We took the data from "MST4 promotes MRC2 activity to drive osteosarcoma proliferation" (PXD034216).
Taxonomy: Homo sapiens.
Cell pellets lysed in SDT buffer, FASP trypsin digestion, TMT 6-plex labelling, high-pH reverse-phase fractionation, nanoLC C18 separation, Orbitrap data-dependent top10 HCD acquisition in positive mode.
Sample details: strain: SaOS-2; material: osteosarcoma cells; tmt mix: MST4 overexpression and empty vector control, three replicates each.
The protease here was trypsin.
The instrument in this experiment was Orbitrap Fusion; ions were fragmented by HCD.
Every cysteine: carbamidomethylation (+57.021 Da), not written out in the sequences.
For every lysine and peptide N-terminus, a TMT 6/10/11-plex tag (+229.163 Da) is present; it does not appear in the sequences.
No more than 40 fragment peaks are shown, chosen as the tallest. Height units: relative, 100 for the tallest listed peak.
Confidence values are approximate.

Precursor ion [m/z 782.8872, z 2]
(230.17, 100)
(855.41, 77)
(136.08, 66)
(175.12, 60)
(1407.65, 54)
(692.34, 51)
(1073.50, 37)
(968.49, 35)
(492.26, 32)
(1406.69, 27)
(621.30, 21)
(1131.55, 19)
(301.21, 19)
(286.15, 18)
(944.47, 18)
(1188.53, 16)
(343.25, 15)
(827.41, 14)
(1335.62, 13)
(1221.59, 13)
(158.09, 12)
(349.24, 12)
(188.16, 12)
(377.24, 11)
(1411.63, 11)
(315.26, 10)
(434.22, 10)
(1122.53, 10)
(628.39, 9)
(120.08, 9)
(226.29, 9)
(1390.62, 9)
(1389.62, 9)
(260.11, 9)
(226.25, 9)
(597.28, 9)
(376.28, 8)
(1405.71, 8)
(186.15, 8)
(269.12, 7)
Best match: FDEAYIYMQR (confident, 99%)
PTMs: only the fixed ones | Elemental formula: C69[13C]4H106N15[15N]O20S | Monoisotopic mass: 1563.7595 Da | Precursor mass error: +0.3 ppm | Share of listed intensity explained: 70% | Bonds covered: 8 of 9 | Protein: Tetratricopeptide repeat protein 19, mitochondrial (TTC19, Q6DKK2) | Location: 295-304 | Measured neutral mass: 1563.760 Da
Assigned peaks: 120.08 [immonium F], 136.08 [immonium Y], 158.09 [y(1)-NH3], 175.12 [y(1)], 230.17 [intact tag], 260.11 [int(MQ)], 286.15 [y(2)-NH3], 349.24 [a(1)], 377.24 [b(1)], 492.26 [b(2)], 597.28 [y(4)], 621.30 [b(3)], 692.34 [b(4)], 827.41 [a(5)], 855.41 [b(5)], 944.47 [y(7)], 968.49 [b(6)], 1073.50 [y(8)], 1131.55 [b(7)], 1188.53 [y(9)]